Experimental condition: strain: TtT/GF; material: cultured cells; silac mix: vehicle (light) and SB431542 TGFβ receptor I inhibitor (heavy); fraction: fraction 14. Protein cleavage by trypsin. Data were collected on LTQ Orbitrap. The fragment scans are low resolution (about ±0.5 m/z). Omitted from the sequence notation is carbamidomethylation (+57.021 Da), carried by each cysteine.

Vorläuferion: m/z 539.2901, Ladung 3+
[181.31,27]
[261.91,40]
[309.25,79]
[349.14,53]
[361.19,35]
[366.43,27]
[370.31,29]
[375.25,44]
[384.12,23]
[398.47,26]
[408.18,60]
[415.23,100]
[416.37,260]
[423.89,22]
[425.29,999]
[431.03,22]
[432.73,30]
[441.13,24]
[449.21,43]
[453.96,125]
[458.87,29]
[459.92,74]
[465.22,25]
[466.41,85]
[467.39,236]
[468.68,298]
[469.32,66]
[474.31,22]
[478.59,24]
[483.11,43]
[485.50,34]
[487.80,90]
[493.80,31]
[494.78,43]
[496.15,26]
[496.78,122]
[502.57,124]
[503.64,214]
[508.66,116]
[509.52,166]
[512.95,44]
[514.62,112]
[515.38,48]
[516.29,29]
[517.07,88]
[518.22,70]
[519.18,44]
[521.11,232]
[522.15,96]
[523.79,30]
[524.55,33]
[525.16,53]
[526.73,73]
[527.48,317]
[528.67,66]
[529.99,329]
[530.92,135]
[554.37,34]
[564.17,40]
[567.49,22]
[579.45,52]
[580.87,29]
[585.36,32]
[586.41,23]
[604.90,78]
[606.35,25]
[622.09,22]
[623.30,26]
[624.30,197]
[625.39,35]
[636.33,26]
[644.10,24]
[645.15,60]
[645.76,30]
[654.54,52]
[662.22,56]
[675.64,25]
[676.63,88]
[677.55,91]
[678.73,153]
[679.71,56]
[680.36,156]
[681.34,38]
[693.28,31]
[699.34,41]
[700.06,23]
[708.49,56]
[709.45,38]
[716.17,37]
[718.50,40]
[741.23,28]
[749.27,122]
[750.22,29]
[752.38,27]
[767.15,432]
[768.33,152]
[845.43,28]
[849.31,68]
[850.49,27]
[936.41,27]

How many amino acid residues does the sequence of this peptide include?
Its length is 15 residues.

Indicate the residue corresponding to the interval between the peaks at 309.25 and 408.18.
gap=98.93; residue=valine (V); residue mass=99.07

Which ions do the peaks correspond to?
309.25: y2 | 408.18: y3 | 416.37: y7-18(2+) | 425.29: y7(2+) | 468.68: y8(2+) | 487.80: b10-18(2+) | 496.78: b10(2+) | 509.52: y4 or y9-18(2+) | 624.30: y5 | 625.39: y5+i | 680.36: b7 | 681.34: b7+i | 752.38: y6 | 767.15: b8 | 768.33: b8+i | 936.41: y8

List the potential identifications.
#1 TVGHSVVSPQDTVQR(+6) - very high, 99%

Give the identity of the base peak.
The peak at m/z 425.29 is assigned to y7(2+), which represents the last 7 residues (PQDTVQR), charge 2+.